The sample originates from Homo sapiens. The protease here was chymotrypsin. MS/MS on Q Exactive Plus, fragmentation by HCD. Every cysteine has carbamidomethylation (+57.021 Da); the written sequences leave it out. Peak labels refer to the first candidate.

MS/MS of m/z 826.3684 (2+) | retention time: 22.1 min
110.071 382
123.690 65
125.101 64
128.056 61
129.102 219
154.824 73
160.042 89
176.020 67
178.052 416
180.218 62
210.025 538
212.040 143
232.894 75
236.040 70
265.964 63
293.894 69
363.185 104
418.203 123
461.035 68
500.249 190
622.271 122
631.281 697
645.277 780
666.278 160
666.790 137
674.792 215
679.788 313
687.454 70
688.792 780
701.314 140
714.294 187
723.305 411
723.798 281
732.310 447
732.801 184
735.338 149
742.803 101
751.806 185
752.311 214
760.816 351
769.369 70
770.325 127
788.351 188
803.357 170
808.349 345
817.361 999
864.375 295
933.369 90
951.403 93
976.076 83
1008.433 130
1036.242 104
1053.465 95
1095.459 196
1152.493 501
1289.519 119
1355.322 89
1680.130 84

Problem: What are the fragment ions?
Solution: [(110.071, "H immonium"), (363.185, "y4"), (418.203, "b4"), (500.249, "y5"), (645.277, "b13^2"), (679.788, "b14-18^2"), (688.792, "b14^2"), (701.314, "y8"), (723.305, "b15-18^2"), (723.798, "b15-17^2"), (732.310, "b15^2"), (735.338, "b7"), (751.806, "b16-18^2"), (752.311, "b16-17^2"), (760.816, "b16^2"), (788.351, "y9"), (817.361, "precursor-18^2"), (864.375, "b8"), (951.403, "b9"), (1008.433, "b10"), (1095.459, "b11"), (1152.493, "b12")]

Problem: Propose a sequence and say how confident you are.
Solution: SSSRGPYESGSGHSSGL
Confidence: 99%
Other possibilities: none in contention

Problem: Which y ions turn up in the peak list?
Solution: y4, y5, y8 and y9.

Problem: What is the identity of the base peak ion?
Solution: m/z 817.361 = precursor-18^2; the whole peptide after loss of water.